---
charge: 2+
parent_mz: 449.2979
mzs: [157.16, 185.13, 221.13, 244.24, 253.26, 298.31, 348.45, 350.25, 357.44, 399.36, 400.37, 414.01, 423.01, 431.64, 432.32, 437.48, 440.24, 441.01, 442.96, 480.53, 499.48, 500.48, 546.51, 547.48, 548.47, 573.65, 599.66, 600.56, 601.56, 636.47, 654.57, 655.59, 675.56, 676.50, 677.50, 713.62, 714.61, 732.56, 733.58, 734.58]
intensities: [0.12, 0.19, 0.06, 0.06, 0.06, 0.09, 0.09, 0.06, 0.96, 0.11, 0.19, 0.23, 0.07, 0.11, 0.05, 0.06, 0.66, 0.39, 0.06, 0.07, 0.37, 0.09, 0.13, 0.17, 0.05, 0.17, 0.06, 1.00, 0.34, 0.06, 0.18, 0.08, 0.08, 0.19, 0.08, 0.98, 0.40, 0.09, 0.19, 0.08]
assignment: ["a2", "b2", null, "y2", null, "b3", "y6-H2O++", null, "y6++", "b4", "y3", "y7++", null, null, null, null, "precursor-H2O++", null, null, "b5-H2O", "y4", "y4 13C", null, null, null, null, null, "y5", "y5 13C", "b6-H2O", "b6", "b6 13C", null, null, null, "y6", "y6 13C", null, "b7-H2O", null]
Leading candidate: ALLTVRPK (prob. 0.99)
Mods: none | Calculated mass: 896.5807 Da | Precursor error: +0.6 ppm | Share of listed intensity explained: 76% | Bond coverage: 6 of 7 | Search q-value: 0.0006 | Observed mass: 896.581 Da | Residues the ladder does not order: P7-K8

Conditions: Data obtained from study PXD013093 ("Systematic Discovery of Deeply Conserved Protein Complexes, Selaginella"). Organism(s): Selaginella moellendorffii. Recorded for this sample: run type: fraction series; material: green tissue; extract: native protein extract, size exclusion chromatography; fraction: SEC fraction 23. enzyme=trypsin. Spectra were acquired on Orbitrap Fusion Lumos. Expect fragment mass errors of up to 0.5 m/z.